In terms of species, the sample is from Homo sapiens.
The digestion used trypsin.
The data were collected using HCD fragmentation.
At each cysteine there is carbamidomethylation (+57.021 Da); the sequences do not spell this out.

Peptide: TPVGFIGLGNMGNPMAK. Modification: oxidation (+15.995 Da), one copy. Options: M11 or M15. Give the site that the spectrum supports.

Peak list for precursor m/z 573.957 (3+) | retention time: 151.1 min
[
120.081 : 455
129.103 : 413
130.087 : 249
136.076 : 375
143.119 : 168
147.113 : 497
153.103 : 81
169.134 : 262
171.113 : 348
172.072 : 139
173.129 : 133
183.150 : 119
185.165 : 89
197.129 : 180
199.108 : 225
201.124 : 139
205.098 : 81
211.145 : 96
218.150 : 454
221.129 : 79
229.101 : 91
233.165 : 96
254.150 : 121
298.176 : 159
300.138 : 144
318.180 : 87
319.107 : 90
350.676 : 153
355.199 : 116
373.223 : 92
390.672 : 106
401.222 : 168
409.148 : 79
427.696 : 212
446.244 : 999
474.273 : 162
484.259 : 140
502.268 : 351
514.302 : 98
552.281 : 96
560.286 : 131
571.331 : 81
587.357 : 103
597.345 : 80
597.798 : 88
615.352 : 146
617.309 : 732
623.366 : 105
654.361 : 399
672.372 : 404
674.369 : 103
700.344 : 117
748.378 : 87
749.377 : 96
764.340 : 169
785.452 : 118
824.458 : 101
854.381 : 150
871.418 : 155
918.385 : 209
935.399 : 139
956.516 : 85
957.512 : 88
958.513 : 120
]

It sits on M11: TPVGFIGLGNM[+15.9949]GNPMAK. Ion(s) y4 at 446.244, y5 at 560.286 and y6 at 617.309: match for M11, no match for M15.

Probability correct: 99%
Matched peaks:
| m/z | ion |
|---|---|
| 147.113 | y1 |
| 218.150 | y2 |
| 446.244 | y4 |
| 560.286 | y5 |
| 617.309 | y6 |
| 764.340 | y7 |
| 935.399 | y9 |
| 199.108 | b2 |
| 298.176 | b3 |
| 355.199 | b4 |
| 502.268 | b5 |
| 615.352 | b6 |
| 672.372 | b7 |
| 785.452 | b8 |
| 956.516 | b10 |
| 129.103 | y1-H2O |
| 130.087 | y1-NH3 |
| 201.124 | y2-NH3 |
| 700.344 | y7-CH4SO |
| 918.385 | y9-NH3 |
| 484.259 | b5-H2O |
| 597.345 | b6-H2O |
| 654.361 | b7-H2O |
| 171.113 | a2 |
| 474.273 | a5 |
| 587.357 | a6 |
| 169.134 | int(PV-CO) |
| 172.072 | int(GN) |
| 197.129 | int(PV) |
| 205.098 | int(GF) |
| 229.101 | int(PM) |
| 254.150 | int(PVG) |
| 300.138 | int(PMA) |
| 318.180 | int(GFI) |
| 319.107 | int(GNM[+15.9949]) |
| 401.222 | int(PVGF) |
| 514.302 | int(PVGFI) |
| 120.081 | F immonium |
| 957.512 | b10 isotope |